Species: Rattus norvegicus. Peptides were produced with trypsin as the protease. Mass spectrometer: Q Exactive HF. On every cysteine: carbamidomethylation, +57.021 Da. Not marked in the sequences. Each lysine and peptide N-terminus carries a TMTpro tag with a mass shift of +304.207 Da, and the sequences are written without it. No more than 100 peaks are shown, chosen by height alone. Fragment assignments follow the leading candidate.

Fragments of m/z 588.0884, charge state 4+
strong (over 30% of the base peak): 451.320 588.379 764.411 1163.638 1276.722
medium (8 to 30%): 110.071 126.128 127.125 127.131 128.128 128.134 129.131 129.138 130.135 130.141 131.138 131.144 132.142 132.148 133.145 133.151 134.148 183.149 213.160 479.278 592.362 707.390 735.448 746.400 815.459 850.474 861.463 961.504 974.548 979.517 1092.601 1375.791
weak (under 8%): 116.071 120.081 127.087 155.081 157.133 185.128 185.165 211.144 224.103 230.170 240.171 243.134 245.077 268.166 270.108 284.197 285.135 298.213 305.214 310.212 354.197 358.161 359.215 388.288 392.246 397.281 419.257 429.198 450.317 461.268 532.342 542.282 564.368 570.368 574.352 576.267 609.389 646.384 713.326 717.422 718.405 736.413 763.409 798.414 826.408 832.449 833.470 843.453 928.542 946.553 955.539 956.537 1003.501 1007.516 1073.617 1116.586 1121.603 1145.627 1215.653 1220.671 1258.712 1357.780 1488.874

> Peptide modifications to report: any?
Nope.

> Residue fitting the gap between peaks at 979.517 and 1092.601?
The peaks are 113.084 apart, matching leucine or isoleucine (L/I) with residue mass 113.084.

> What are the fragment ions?
- y1 +K, 451.320
- y3 +FH, 735.448
- y4 +D, 850.474
- y5 +E, 979.517
- y6 +I, 1092.601
- y7 +A, 1163.638
- y8 +L, 1276.722
- y9 +V, 1375.791
- y10 +I, 1488.874
- b1 +S, 392.246
- b2 +S, 479.278
- b3 +L, 592.362
- b4 +D, 707.390
- b5 +G, 764.411
- b6 +P, 861.463
- b7 +I, 974.548
- b8 +V, 1073.617
- y2-H2O, 570.368
- y5-H2O, 961.504
- y7-H2O, 1145.627
- y8-H2O, 1258.712
- y9-H2O, 1357.780
- b2-H2O, 461.268
- b3-H2O, 574.352
- b5-H2O, 746.400
- b6-H2O, 843.453
- b7-H2O, 956.537
- a3, 564.368
- a5, 736.413
- a6, 833.470
- a7, 946.553
- int. GP-CO, 127.087
- int. GP, 155.081
- int. LA-CO, 157.133
- int. PI-CO, 183.149
- int. LA, 185.128
- int. IV-CO, 185.165
- int. PI, 211.144
- int. IV, 213.160
- int. IE, 243.134
- int. ED, 245.077
- int. GPI, 268.166
- int. DGP, 270.108
- int. VLA, 284.197
- int. FH, 285.135
- int. LAI, 298.213
- int. PIV, 310.212
- int. IED, 358.161
- int. IVLA, 397.281
- int. AIED, 429.198
- immonium H, 110.071
- immonium F, 120.081
- intact tag, 305.214
- tag reporter, 126.128
- tag reporter, 127.125
- tag reporter, 127.131
- tag reporter, 128.128
- tag reporter, 128.134
- tag reporter, 129.131
- tag reporter, 129.138
- tag reporter, 130.135
- tag reporter, 130.141
- tag reporter, 131.138
- tag reporter, 131.144
- tag reporter, 132.142
- tag reporter, 132.148
- tag reporter, 133.145
- tag reporter, 133.151
- tag reporter, 134.148

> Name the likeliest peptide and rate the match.
SSLDGPIVLAIEDFHK, almost certain

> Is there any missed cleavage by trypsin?
No, none.

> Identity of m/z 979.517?
mz=979.517; ion=y5; description=the last 5 residues (EDFHK), charge 1+

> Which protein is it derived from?
Cytoplasmic FMR1-interacting protein (Cyfip2, A0A0G2JT63), residues 606 to 621.